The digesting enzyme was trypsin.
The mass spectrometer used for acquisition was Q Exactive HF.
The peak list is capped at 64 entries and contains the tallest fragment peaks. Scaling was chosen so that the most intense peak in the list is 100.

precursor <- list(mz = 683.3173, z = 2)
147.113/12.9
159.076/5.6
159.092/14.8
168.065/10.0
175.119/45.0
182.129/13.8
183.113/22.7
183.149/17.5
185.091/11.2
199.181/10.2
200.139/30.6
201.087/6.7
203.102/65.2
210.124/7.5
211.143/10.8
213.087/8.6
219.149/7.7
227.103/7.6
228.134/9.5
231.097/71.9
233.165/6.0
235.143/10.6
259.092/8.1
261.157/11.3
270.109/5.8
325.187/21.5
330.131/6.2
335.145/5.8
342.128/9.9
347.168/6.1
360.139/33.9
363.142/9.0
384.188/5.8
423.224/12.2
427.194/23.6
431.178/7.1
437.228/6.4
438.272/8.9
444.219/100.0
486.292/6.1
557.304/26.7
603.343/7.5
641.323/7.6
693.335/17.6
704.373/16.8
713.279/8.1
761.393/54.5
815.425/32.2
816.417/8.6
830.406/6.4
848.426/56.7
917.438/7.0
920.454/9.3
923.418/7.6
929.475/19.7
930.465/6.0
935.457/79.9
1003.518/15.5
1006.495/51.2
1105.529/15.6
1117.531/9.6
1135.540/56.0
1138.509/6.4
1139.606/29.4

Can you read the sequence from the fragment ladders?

Precursor m/z = 683.3173, charge = 2+, neutral mass = 1364.620 Da.

Take water plus a proton (19.018) as the start and read the y series from the C-terminus:
y1 175.119: +156.101 = R
y3 347.168: +172.049 = a gap (could be D + G, in either order)
y4 444.219: +97.051 = P
y5 557.304: +113.085 = L/I
y6 704.373: +147.069 = F
y7 761.393: +57.020 = G
y8 848.426: +87.033 = S
y9 935.457: +87.031 = S
y10 1006.495: +71.038 = A
y11 1135.540: +129.045 = E
From the final y ion to the full peptide (MH+): 230.09 = a gap (could be E + T, in either order)

The b ions, taken from the N-terminus, build up from a proton (1.007):
b2 231.097: +230.090 = a gap (could be E + T, or M + V, in either order)
b3 360.139: +129.042 = E
b4 431.178: +71.039 = A

That gives <230.090>EASSGFLP<172.049>R; these steps do not settle the rest. L is written for L/I.

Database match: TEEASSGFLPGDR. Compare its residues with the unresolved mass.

230.090 = TE (calculated 230.090)
172.049 = GD (calculated 172.048)
Total: 1364.621 Da calculated, 1364.620 Da from the precursor.

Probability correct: 99%
Peaks accounted for: y1 175.119; y3 347.168; y4 444.219; y5 557.304; y6 704.373; y7 761.393; y8 848.426; y9 935.457; y10 1006.495; y11 1135.540; b2 231.097; b3 360.139; b4 431.178; y4-NH3 427.194; y11-H2O 1117.531; b2-H2O 213.087; b3-H2O 342.128; a2 203.102; int AS 159.076; int LP-CO 183.149; int EA 201.087; int LP 211.143; int FL-CO 233.165; int EE 259.092; int FL 261.157; int PGD 270.109; int EEA 330.131